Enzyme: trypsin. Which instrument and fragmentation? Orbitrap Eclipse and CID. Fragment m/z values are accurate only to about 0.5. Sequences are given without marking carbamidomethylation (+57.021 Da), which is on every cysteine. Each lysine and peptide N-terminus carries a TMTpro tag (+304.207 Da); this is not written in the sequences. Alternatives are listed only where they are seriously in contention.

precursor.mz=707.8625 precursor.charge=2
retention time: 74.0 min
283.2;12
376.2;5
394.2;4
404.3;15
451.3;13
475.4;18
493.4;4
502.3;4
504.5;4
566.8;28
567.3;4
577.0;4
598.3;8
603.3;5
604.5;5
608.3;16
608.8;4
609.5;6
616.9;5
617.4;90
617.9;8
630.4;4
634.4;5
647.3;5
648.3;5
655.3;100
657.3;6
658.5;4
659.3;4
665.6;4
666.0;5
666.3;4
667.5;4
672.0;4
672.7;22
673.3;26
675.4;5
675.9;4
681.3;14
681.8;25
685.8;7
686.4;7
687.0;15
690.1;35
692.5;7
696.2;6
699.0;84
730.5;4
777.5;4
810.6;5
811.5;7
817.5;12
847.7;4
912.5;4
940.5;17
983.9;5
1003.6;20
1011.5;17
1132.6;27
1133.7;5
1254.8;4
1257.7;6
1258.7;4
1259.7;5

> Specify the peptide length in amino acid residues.
10 residues in total.

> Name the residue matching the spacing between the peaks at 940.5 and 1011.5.
The peaks are 71.0 apart, matching alanine (A) with residue mass 71.0.

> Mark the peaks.
y2 +TY: 283.2
y4 +WE: 598.3
y8: 940.5
y9 +A: 1011.5
b1 +V: 404.3
b2 +A: 475.4
b4 +PT: 673.3
b5 +G: 730.5
b6 +S: 817.5
b7 +W: 1003.6
b8 +E: 1132.6
y3-H2O: 394.2
b4-H2O: 655.3
p-H2O++: 699.0
b8 iso1: 1133.7

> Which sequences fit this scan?
VAPTGSWETY
Probability correct: 99%

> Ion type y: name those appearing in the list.
y2, y4, y8 and y9.